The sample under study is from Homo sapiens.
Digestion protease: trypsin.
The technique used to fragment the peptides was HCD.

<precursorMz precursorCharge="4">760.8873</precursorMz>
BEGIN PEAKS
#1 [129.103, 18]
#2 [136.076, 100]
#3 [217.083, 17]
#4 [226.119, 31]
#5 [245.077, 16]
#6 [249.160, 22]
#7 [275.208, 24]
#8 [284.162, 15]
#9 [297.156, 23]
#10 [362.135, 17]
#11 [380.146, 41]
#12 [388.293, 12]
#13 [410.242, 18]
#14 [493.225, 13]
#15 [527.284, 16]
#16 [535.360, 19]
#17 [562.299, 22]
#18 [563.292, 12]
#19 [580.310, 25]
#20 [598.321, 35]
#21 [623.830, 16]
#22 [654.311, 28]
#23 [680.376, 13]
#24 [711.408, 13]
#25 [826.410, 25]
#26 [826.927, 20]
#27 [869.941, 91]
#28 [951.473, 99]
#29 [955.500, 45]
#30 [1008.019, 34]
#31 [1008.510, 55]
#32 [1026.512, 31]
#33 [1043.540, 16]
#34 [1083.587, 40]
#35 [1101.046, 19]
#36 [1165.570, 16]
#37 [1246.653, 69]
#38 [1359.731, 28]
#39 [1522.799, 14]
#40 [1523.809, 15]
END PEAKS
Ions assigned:
136.076 → imm(Y)
951.473 → y14²⁺
869.941 → y13²⁺
1246.653 → y9
1008.510 → b10-H2O
380.146 → internal YSE
1083.587 → y8
598.321 → b6
1008.019 → y15²⁺
1026.512 → b10
226.119 → internal PQ
1359.731 → y10
654.311 → internal PQALED
580.310 → b6-H2O
275.208 → y2
297.156 → internal PQA
1101.046 → y17²⁺
535.360 → y4
129.103 → y1-H2O
410.242 → internal PQAL
362.135 → internal YSE-H2O
217.083 → internal SE
1165.570 → y18²⁺
245.077 → internal ED
623.830 → y9²⁺
527.284 → b5
1043.540 → y16²⁺
1523.809 → y11 iso1
284.162 → b3-H2O
1522.799 → y11
680.376 → y10²⁺
711.408 → b7
388.293 → y3
Rank 1: ISTPQALEDALYSEYLYQEQYFIKK (firm, 99%)
PTMs: none | Chemical formula: C142H210N30O44 | Precursor error: +2.8 ppm | Share of listed intensity explained: 86% | From protein: Cell growth regulator with RING finger domain protein 1 (CGRRF1, Q99675) | Protein positions: 120-144 | Observed mass: 3039.520 Da | Residues whose order the peaks leave open: I1-Q5, S13-E14, Q18-Y21